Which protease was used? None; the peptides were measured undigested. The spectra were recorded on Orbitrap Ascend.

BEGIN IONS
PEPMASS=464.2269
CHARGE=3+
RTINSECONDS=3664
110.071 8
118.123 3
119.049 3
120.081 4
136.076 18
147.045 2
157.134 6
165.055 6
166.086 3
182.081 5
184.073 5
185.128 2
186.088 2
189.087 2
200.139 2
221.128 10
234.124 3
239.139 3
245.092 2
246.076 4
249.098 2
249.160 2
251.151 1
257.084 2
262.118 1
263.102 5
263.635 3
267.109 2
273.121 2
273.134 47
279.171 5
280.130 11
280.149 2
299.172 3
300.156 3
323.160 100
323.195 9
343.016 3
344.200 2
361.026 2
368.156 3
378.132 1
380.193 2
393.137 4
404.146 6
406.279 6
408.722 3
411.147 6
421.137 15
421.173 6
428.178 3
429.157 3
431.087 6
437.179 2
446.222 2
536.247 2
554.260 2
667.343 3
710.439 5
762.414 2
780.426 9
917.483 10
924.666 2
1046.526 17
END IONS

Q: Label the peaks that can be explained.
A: 110.07 is H immonium, 136.08 is Y immonium, 182.08 is y1, 368.16 is b3, 437.18 is b4-H2O, 536.25 is b5-H2O, 554.26 is b5, 667.34 is b6, 762.41 is b7-H2O, 780.43 is b7, 917.48 is b8, 1046.53 is b9

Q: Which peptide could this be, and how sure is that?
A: TEHSVLIHEYY
How sure: secure
Competing matches: nothing close

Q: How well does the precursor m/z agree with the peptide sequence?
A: The deviation from the calculated m/z of 464.2261 is +1.7 ppm.

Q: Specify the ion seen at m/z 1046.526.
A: m/z 1046.526 is assigned as b9, that is, the first 9 residues (TEHSVLIHE), charge 1+.